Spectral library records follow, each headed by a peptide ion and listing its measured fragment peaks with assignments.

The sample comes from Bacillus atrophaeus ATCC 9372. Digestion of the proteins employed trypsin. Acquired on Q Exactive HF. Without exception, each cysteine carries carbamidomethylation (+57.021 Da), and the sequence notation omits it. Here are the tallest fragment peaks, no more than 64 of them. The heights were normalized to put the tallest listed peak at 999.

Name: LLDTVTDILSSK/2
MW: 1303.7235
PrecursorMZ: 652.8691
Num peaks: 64
98.98 56
101.07 77
102.06 122
110.07 82
120.08 667
129.10 438 y1-H2O
130.09 99 y1-NH3
136.07 235
143.12 121
147.11 171 y1
157.13 85
159.09 66
173.13 86
175.12 249
185.13 68
197.13 72
199.18 999 a2
199.20 60
201.12 104
215.14 64
227.17 435 b2
232.14 96
233.16 574
249.12 92
261.16 288
271.14 56
277.12 89
288.12 100
298.14 68
321.18 147 y3
333.18 65
342.20 71 b3
355.07 96
401.20 71
425.24 57 b4-H2O
429.24 76 LDTV internal
434.26 90 y4
446.27 77
458.27 97
513.78 123
515.36 145
522.79 145
547.32 216
596.32 170 y11 2+
630.39 129
643.31 56
660.41 210
662.37 69 y6
729.46 186
754.37 56
763.43 273 y7
764.41 72
773.48 166
858.50 58
862.48 159 y8
902.51 72
915.53 477
959.55 190
963.53 95 y9
1044.57 573
1060.59 428
1078.56 460 y10
1079.55 170
1191.63 134 y11
Confidence: 99%

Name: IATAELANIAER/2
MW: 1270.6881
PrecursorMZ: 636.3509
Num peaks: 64
102.06 123 imm. E
110.07 103
120.08 160
129.10 322
130.09 51
136.08 92
141.10 51
143.12 112
145.10 173 AT-CO internal
147.11 126
155.08 85 AT-H2O internal
157.13 374 a2
169.10 64
169.13 81
173.09 325 AT internal
175.12 229 y1
185.13 513 b2
197.13 74
199.07 44
199.18 45
201.09 87 AE internal
215.14 71 EL-CO internal
226.08 62
226.12 148 ATA-H2O internal
243.13 51 EL internal
244.13 48 ATA internal
268.17 188 b3-H2O
284.12 70 TAE-H2O internal
286.18 227 b3
302.13 219 TAE internal
304.16 98 y2
311.21 93
314.17 67 AEL internal
315.20 124
338.18 56
339.20 116 b4-H2O
355.16 72
373.17 115 ATAE internal
375.20 219 y3
397.21 61
412.19 60
415.22 56 TAEL internal
458.26 51 a5
468.24 174 b5-H2O
486.26 91 b5
488.28 111 y4
535.28 68 y10-H2O 2+
570.80 123 y11-H2O 2+
585.30 50 y5-NH3
602.32 382 y5
673.36 999 y6
726.33 46
731.40 52
752.36 44
770.39 45
786.44 844 y7
823.38 114
887.43 44
897.48 73 y8-H2O
915.49 774 y8
986.52 475 y9
1087.57 519 y10
1158.61 166 y11
1159.60 82
Confidence: 99%

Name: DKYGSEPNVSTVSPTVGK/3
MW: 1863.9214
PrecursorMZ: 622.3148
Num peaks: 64
129.10 392 y1-H2O
131.12 163
136.08 171 imm. Y
147.11 153 y1
173.13 105
186.09 215
199.11 86 PT internal
204.13 109 y2
212.10 353 PN internal
215.14 86
225.12 115
226.12 210 b2-H2O
242.15 241 y5-H2O 2+
244.13 106 b2
244.17 96
268.13 82
285.16 72
303.20 120 y3
311.17 106 PNV internal
318.05 73
367.20 80
389.18 77 b7 2+
407.19 75 b3
408.71 180
437.17 94
475.29 100
495.73 90 b9 2+
501.30 440 y5
502.30 98
551.24 88 b5
565.26 83
588.33 594 y6
590.32 119
591.31 71
605.31 100
612.78 85
648.26 95
652.29 80 a6
662.29 121
663.27 69
680.29 424 b6
687.41 445 y7
719.35 126
788.45 385 y8
809.39 72
812.37 78
815.41 75
816.41 999
822.42 127
839.46 194
846.41 183
857.47 80 y9-H2O
874.36 78 b8-NH3
875.48 785 y9
891.38 666 b8
917.39 127
929.48 181
935.41 87
990.45 122 b9
991.43 94
1058.55 154
1160.54 72
1161.48 92
1319.40 70
Confidence: 99%

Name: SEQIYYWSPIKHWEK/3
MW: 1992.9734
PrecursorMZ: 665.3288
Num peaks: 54
147.08 999
147.11 328 y1
154.05 275
159.09 541 imm. W
169.13 375
189.09 919 a2
197.13 428
214.15 371
217.08 735 b2
230.06 489
233.16 314
249.16 269
258.05 310
275.08 459
294.14 754
299.14 364
315.28 177
322.15 268
327.13 353 b3-H2O
345.14 412 b3
381.18 279
402.22 593
420.23 240
440.28 236
462.24 378 y3
481.25 293
489.92 186
504.28 586
512.78 226 y8 2+
519.30 305
591.25 208
597.32 218 y9-NH3 2+
599.29 216 y4
605.82 306 y9 2+
687.36 283 y10 2+
699.41 448
710.37 427 y5-NH3
746.41 464
768.88 576 y11 2+
769.87 353
776.40 223
777.39 337
795.49 226
825.42 279 y12 2+
825.92 363 y12 2+ 13C
859.48 445
880.43 235 y13-H2O 2+
880.95 264 y13-NH3 2+
918.47 266
937.51 756 y7
991.61 352
1024.54 655 y8
1055.61 690
1210.62 420 y9
Confidence: 99%